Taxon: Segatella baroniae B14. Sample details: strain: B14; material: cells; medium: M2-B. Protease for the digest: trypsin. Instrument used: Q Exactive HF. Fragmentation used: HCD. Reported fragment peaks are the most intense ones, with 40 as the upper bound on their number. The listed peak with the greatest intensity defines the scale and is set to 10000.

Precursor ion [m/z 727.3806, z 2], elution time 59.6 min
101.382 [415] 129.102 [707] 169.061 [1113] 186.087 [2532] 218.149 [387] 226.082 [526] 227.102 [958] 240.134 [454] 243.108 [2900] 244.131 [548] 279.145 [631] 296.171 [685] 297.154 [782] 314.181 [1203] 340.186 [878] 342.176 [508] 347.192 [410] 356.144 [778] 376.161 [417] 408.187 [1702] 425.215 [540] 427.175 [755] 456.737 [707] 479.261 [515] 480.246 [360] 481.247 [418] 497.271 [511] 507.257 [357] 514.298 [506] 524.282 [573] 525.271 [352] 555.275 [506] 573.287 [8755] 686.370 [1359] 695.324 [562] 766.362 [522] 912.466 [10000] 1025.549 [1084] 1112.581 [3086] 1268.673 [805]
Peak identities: 129.102 is y1-H2O+; 169.061 is b2-NH3+; 186.087 is b2+; 218.149 is y2+; 226.082 is b3-NH3+; 227.102 is internal-PE; 243.108 is b3+; 314.181 is a4+; 340.186 is internal-LPE; 342.176 is b4+; 347.192 is y3+; 356.144 is internal-PEE; 456.737 is y8++; 524.282 is b6-H2O+; 555.275 is y5-H2O+; 573.287 is y5+; 686.370 is y6+; 695.324 is internal-PEIPEE; 912.466 is y8+; 1025.549 is y9+; 1112.581 is y10+; 1268.673 is y12+
Peptide matches:
- GQGVSLPEIPEEAK - 0.99
PTMs: none
Elemental formula: C63H104N16O23
Theoretical neutral mass: 1452.7460 Da
Mass error: +0.4 ppm
Bond coverage: 9 of 13
Species: Segatella baroniae
Measured neutral mass: 1452.747 Da
Order not shown by the fragments: G1-Q2, P7-E8, P10-E11, A13-K14